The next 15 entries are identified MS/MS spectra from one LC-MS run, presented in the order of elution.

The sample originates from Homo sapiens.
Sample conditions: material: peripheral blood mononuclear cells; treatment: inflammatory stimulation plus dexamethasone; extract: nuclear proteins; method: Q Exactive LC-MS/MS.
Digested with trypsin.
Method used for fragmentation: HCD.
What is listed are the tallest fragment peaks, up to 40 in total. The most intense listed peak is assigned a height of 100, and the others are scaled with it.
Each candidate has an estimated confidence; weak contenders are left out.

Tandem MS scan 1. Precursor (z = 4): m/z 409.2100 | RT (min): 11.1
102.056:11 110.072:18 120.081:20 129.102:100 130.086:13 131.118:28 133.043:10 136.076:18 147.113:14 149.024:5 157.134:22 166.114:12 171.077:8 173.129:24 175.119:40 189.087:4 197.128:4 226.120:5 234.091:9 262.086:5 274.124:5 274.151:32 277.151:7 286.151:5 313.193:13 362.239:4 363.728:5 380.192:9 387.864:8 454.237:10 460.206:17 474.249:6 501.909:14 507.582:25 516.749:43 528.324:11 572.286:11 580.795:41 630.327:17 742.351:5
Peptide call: LC[+57.0215]TVKLC[+57.0215]PDSERR
Confidence: very strong, 99%
Modified residues: carbamidomethylation on C2 and carbamidomethylation on C7 | Explained intensity: 46% | Residues whose order the peaks leave open: P8-D9, S10-E11
Annotation: 102.056 (imm(E)); 133.043 (imm(C(cam))); 166.114 (y2^2+); 175.119 (y1); 234.091 (int(C[+57.0215]T-CO)); 262.086 (int(C[+57.0215]T)); 274.124 (b2); 274.151 (y4^2+); 286.151 (int(ER)); 380.192 (y6^2+); 454.237 (y11^3+); 460.206 (y7^2+); 507.582 (y12^3+); 516.749 (y8^2+); 572.286 (y9-NH3^2+); 580.795 (y9^2+); 630.327 (y10^2+); 742.351 (y6-NH3)

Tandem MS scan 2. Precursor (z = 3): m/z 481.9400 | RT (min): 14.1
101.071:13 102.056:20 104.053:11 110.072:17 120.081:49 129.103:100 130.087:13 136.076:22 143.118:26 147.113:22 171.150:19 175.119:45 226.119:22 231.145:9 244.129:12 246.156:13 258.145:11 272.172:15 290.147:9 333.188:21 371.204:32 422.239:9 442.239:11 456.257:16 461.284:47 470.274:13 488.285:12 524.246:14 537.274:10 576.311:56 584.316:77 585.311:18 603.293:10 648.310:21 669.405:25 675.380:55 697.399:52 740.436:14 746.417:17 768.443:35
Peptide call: DRVVNLAVDKTGR via the M+1 peak
Confidence: strong, 90%
Modified residues: none | Explained intensity: 49% | Residues whose order the peaks leave open: D1-V3, T11-G12
Annotation: 175.119 (y1); 231.145 (y4^2+); 244.129 (int(DK)); 333.188 (y3); 371.204 (b3); 461.284 (y4); 470.274 (b4); 576.311 (y5); 584.316 (b5); 669.405 (a6); 675.380 (y6); 697.399 (b6); 746.417 (y7); 768.443 (b7)

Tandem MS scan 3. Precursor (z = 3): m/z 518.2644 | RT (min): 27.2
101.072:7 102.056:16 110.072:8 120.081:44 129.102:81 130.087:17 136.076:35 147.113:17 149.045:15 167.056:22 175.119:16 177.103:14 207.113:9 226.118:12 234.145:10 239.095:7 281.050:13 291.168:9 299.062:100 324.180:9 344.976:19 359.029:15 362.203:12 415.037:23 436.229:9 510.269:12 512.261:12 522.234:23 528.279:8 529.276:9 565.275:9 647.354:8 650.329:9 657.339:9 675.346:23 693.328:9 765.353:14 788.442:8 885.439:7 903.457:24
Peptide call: ELREFLDKC[+57.0215]AGSK
Confidence: very strong, 99%
Modified residues: carbamidomethylation on C9 | Explained intensity: 49% | Residues whose order the peaks leave open: E1-E4
Annotation: 102.056 (a1); 120.081 (imm(F)); 129.102 (y1-H2O); 130.087 (y1-NH3); 147.113 (y1); 234.145 (y2); 291.168 (y3); 362.203 (y4); 510.269 (b4-H2O); 512.261 (p-H2O^3+); 522.234 (y5); 528.279 (b4); 647.354 (a5); 650.329 (y6); 657.339 (b5-H2O); 675.346 (b5); 765.353 (y7); 885.439 (b7-H2O); 903.457 (b7)

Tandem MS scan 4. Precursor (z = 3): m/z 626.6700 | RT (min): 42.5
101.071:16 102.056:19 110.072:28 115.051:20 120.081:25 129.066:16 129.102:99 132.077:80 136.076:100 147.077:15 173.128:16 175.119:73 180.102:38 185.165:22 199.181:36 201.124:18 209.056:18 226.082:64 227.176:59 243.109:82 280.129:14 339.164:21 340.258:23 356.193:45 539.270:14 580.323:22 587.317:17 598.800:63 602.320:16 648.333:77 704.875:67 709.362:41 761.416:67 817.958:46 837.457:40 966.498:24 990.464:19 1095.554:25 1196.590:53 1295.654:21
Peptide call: NQLLLVTEEKENYKR via the M+1 peak
Confidence: strong, 90%
Modified residues: none | Explained intensity: 71% | Residues whose order the peaks leave open: N1-Q2, T7-E8, N12-K14
Annotation: 101.071 (imm(Q)); 102.056 (imm(E)); 136.076 (imm(Y)); 173.128 (int(VT-CO)); 175.119 (y1); 199.181 (int(LL-CO)); 201.124 (int(VT)); 226.082 (b2-NH3); 227.176 (int(LL)); 243.109 (b2); 339.164 (b3-NH3); 340.258 (int(LLL)); 356.193 (b3); 539.270 (y8-H2O^2+); 580.323 (y4); 598.800 (y9^2+); 648.333 (y10^2+); 704.875 (y11^2+); 709.362 (y5); 761.416 (y12^2+); 817.958 (y13^2+); 837.457 (y6); 966.498 (y7); 1196.590 (y9); 1295.654 (y10)

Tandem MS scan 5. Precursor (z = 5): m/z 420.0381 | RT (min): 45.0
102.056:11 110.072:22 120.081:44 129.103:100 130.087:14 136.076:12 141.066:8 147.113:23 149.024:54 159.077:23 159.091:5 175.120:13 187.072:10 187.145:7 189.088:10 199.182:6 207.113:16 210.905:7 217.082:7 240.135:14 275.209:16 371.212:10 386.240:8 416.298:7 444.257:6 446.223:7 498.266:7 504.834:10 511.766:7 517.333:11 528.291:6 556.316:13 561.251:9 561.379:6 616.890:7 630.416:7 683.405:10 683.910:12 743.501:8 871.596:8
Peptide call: VKTSEDADELHKILLEKK
Confidence: very strong, 99%
Modified residues: none | Explained intensity: 48% | Residues whose order the peaks leave open: V1-A7, D8-E9, L15-E16
Annotation: 102.056 (imm(E)); 110.072 (imm(H)); 129.103 (y1-H2O); 130.087 (y1-NH3); 147.113 (y1); 275.209 (y2); 386.240 (y3-H2O); 446.223 (int(KTSE)); 504.834 (y8^2+); 517.333 (y4); 561.379 (y9^2+); 616.890 (y10-H2O^2+); 630.416 (y5); 683.405 (y11^2+); 683.910 (y11^2+ isotope); 743.501 (y6); 871.596 (y7)

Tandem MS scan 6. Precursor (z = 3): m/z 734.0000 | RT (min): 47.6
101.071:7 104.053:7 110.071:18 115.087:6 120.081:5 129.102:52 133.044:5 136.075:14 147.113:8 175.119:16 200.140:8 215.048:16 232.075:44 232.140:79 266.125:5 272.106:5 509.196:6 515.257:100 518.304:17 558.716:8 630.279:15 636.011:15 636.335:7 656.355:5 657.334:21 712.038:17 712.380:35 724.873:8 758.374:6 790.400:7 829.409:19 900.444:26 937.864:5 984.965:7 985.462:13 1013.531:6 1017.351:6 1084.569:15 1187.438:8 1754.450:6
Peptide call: AC[+57.0215]MEEMHQVAIAAKDPAN[+0.9840]GR
Confidence: very strong, 99%
Modified residues: carbamidomethylation on C2 and deamidation on N18 | Explained intensity: 64% | Residues whose order the peaks leave open: A1-C2, M3-E5, P16-N18
Annotation: 101.071 (imm(Q)); 104.053 (imm(M)); 110.071 (imm(H)); 133.044 (imm(C(cam))); 175.119 (y1); 200.140 (int(AK)); 232.075 (b2); 232.140 (y2); 266.125 (int(HQ)); 515.257 (y5); 558.716 (b9^2+); 630.279 (y6); 656.355 (y13^2+); 724.873 (y14^2+); 758.374 (y7); 790.400 (y15^2+); 829.409 (y8); 900.444 (y9); 984.965 (y18^2+); 985.462 (y18^2+ isotope); 1013.531 (y10); 1017.351 (b8); 1084.569 (y11)

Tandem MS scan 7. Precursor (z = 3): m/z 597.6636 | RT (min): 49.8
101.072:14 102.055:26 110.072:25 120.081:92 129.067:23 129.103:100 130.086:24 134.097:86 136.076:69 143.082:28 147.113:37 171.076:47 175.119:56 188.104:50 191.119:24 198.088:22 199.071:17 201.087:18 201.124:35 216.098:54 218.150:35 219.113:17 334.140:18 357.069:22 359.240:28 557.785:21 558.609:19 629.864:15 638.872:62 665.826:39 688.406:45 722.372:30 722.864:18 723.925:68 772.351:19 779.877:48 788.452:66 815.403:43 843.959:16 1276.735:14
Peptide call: NTEAVTLNFRGEKLAK
Confidence: strong, 90%
Modified residues: none | Explained intensity: 54% | Residues whose order the peaks leave open: N1-T2, T6-L14
Annotation: 102.055 (imm(E)); 120.081 (imm(F)); 129.103 (y1-H2O); 130.086 (y1-NH3); 147.113 (y1); 188.104 (a2); 198.088 (b2-H2O); 199.071 (b2-NH3); 201.087 (int(EA)); 201.124 (y2-NH3); 216.098 (b2); 218.150 (y2); 629.864 (y11-H2O^2+); 638.872 (y11^2+); 688.406 (y12^2+); 722.372 (b13-NH3^2+); 723.925 (y13^2+); 788.452 (y14^2+); 1276.735 (y11)

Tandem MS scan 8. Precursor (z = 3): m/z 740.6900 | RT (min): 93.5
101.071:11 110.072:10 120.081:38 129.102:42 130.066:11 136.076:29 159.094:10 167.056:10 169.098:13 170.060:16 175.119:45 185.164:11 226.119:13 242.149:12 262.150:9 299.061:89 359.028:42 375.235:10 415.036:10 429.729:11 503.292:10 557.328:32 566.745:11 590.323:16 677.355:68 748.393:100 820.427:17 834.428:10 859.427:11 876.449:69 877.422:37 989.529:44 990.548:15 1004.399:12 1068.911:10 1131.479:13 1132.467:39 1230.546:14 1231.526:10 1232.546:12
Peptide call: SGEARDWSN[+0.9840]GAVLQASSQLSR
Confidence: very strong, 98%
Modified residues: deamidation on N9 | Explained intensity: 49% | Residues whose order the peaks leave open: S1-N9, G10-A11
Annotation: 101.071 (imm(Q)); 159.094 (imm(W)); 175.119 (y1); 242.149 (int(LQ)); 262.150 (y2); 375.235 (y3); 429.729 (y8-H2O^2+); 503.292 (y4); 590.323 (y5); 677.355 (y6); 748.393 (y7); 859.427 (y8-NH3); 876.449 (y8); 989.529 (y9); 1004.399 (b9); 1132.467 (b11); 1231.526 (b12)

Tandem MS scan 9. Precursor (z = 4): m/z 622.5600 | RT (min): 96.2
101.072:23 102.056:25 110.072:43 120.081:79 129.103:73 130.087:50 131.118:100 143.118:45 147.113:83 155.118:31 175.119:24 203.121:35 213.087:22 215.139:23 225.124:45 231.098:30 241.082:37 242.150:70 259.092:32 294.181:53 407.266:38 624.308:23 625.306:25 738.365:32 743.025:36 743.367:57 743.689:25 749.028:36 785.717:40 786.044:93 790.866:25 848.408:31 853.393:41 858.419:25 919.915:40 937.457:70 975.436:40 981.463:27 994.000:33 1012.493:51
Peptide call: IQEELSALRAEHQQDSEDLFK via the M+1 peak
Confidence: strong, 90%
Modified residues: none | Explained intensity: 55% | Residues whose order the peaks leave open: I1-Q2, S6-A7, L8-Q14, S16-D18
Annotation: 101.072 (imm(Q)); 102.056 (imm(E)); 110.072 (imm(H)); 120.081 (imm(F)); 129.103 (y1-H2O); 130.087 (y1-NH3); 147.113 (y1); 225.124 (b2-NH3); 231.098 (int(EE-CO)); 241.082 (int(EE-H2O)); 242.150 (b2); 259.092 (int(EE)); 294.181 (y2); 407.266 (y3); 625.306 (y16^3+); 738.365 (y6); 749.028 (y19^3+); 853.393 (y7); 858.419 (y14^2+); 937.457 (y16^2+); 994.000 (y17^2+)

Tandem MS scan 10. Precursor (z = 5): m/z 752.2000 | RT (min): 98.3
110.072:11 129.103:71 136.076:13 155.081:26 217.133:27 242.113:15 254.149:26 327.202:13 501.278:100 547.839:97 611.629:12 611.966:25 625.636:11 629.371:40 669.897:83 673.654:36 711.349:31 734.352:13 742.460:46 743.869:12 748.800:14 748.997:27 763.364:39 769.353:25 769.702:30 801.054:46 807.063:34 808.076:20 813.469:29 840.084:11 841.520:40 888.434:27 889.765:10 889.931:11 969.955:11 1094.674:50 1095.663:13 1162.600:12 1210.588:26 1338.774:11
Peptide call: SGPLKPAREDSENKDHAGEISSLPFPGVVLKPAASR
Confidence: strong, 90%
Modified residues: none | Explained intensity: 65% | Residues whose order the peaks leave open: S1-P3, L4-A17, G18-E19, S21-L23, P24-F25, P26-V28, P32-R36
Annotation: 110.072 (imm(H)); 155.081 (int(GP)); 242.113 (b3); 254.149 (int(PGV)); 501.278 (y5); 547.839 (y11^2+); 611.629 (b17^3+); 611.966 (b17^3+ isotope); 629.371 (y6); 669.897 (y13^2+); 673.654 (b19^3+); 711.349 (b20^3+); 742.460 (y7); 748.800 (p-NH3^5+); 748.997 (p-NH3^5+ isotope); 807.063 (b23^3+); 813.469 (y16^2+); 841.520 (y8); 888.434 (b25^3+); 1094.674 (y11); 1338.774 (y13)

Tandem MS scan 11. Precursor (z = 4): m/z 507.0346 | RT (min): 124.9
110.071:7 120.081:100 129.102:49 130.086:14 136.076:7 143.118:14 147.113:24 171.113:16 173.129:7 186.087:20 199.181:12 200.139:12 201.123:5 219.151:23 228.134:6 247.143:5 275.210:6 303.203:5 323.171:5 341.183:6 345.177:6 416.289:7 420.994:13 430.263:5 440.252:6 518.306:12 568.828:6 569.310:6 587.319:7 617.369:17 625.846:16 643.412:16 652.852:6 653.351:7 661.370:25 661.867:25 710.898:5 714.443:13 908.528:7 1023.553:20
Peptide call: LGSTVFVANLDYKVGWKK
Confidence: very strong, 99%
Modified residues: none | Explained intensity: 84% | Residues whose order the peaks leave open: L1-G2, S3-F6, Y12-K13, G15-W16
Annotation: 120.081 (imm(F)); 129.102 (y1-H2O); 130.086 (y1-NH3); 136.076 (imm(Y)); 143.118 (a2); 147.113 (y1); 171.113 (b2); 173.129 (int(TV-CO)); 186.087 (int(AN)); 200.139 (int(NL-CO)); 201.123 (int(TV)); 219.151 (int(VF-CO)); 228.134 (int(NL)); 247.143 (int(VF)); 275.210 (y2); 341.183 (b4-H2O); 345.177 (int(GSTV)); 440.252 (b5-H2O); 518.306 (y4); 568.828 (y9^2+); 587.319 (b6-H2O); 617.369 (y5); 625.846 (y10^2+); 652.852 (y11-NH3^2+); 653.351 (y11-NH3^2+ isotope); 661.370 (y11^2+); 661.867 (y11^2+ isotope); 710.898 (y12^2+); 908.528 (y7); 1023.553 (y8)

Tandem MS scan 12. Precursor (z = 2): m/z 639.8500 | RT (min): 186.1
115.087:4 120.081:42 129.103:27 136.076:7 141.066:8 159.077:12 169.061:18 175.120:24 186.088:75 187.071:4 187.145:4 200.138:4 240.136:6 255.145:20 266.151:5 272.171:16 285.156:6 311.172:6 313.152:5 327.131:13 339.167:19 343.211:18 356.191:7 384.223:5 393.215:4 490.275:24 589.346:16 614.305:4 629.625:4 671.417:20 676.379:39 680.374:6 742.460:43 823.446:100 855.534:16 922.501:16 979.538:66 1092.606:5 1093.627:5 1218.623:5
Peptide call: ANLGVFSVFAPR via the M+1 peak
Confidence: strong, 90%
Modified residues: none | Explained intensity: 71% | Residues whose order the peaks leave open: A1-N2
Annotation: 120.081 (imm(F)); 169.061 (b2-NH3); 175.120 (y1); 186.088 (b2); 255.145 (y2-NH3); 272.171 (y2); 285.156 (int(NLG)); 339.167 (b4-NH3); 343.211 (y3); 356.191 (b4); 384.223 (int(NLGV)); 490.275 (y4); 589.346 (y5); 676.379 (y6); 823.446 (y7); 922.501 (y8); 979.538 (y9); 1092.606 (y10)

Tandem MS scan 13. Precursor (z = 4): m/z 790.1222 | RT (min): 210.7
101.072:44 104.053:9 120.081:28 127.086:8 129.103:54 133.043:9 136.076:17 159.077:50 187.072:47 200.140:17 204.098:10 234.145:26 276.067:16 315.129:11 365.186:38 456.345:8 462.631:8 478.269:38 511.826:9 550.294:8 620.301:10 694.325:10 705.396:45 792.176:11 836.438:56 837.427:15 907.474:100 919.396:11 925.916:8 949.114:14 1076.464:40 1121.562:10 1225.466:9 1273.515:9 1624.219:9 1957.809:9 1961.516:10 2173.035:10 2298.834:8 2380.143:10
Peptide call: DAQGPDDAKMNEKLYTVC[+57.0215]DVAMNIIMSK
Confidence: strong, 90%
Modified residues: carbamidomethylation on C18 | Explained intensity: 73% | Residues whose order the peaks leave open: D1-A2, G4-C18, N23-I24, S27-K28
Annotation: 101.072 (imm(Q)); 104.053 (imm(M)); 129.103 (y1-H2O); 133.043 (imm(C(cam))); 136.076 (imm(Y)); 159.077 (a2); 187.072 (b2); 200.140 (int(AK)); 234.145 (y2); 276.067 (int(C[+57.0215]D)); 315.129 (b3); 365.186 (y3); 478.269 (y4); 705.396 (y6); 836.438 (y7); 907.474 (y8); 1076.464 (b19^2+); 1121.562 (y10)

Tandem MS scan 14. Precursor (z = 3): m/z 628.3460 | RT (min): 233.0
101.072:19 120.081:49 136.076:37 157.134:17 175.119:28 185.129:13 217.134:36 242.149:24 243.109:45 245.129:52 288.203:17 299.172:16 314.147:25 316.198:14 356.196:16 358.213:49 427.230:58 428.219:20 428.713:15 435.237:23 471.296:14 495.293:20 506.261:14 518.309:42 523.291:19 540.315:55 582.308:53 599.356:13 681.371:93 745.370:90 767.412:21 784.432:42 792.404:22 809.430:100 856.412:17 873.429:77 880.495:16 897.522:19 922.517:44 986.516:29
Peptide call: LANQIPFIIQYFM[+15.9949]LR
Confidence: very strong, 99%
Modified residues: oxidation on M13 | Explained intensity: 91% | Residues whose order the peaks leave open: L1-A2, P6-F7
Annotation: 101.072 (imm(Q)); 120.081 (imm(F)); 136.076 (imm(Y)); 157.134 (a2); 175.119 (y1); 185.129 (b2); 217.134 (int(PF-CO)); 242.149 (int(QI)); 243.109 (int(NQ)); 245.129 (int(PF)); 288.203 (y2); 299.172 (b3); 314.147 (int(ANQ)); 356.196 (int(NQI)); 358.213 (int(IPF)); 427.230 (b4); 435.237 (y3); 471.296 (int(IPFI)); 518.309 (y4-CH4SO); 523.291 (b5-NH3); 540.315 (b5); 582.308 (y4); 599.356 (int(PFIIQ)); 681.371 (y5-CH4SO); 745.370 (y5); 767.412 (b7-NH3); 784.432 (b7); 809.430 (y6-CH4SO); 873.429 (y6); 880.495 (b8-NH3); 897.522 (b8); 922.517 (y7-CH4SO); 986.516 (y7)

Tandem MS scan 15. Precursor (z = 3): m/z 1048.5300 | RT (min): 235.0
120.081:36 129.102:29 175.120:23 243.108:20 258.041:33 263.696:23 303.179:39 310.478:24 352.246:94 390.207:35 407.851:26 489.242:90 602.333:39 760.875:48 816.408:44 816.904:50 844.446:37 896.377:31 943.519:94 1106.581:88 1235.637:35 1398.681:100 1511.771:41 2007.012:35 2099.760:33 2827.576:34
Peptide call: DTERNKDIAFLEAQIYEYVEILGEQR via the M+1 peak
Confidence: strong, 90%
Modified residues: none | Explained intensity: 62% | Residues whose order the peaks leave open: D1-Q14, E20-I21, G23-E24
Annotation: 120.081 (imm(F)); 175.120 (y1); 243.108 (b4-NH3^2+); 303.179 (y2); 489.242 (y4); 602.333 (y5); 816.408 (b14^2+); 816.904 (b14^2+ isotope); 844.446 (y7); 943.519 (y8); 1106.581 (y9); 1235.637 (y10); 1398.681 (y11); 1511.771 (y12)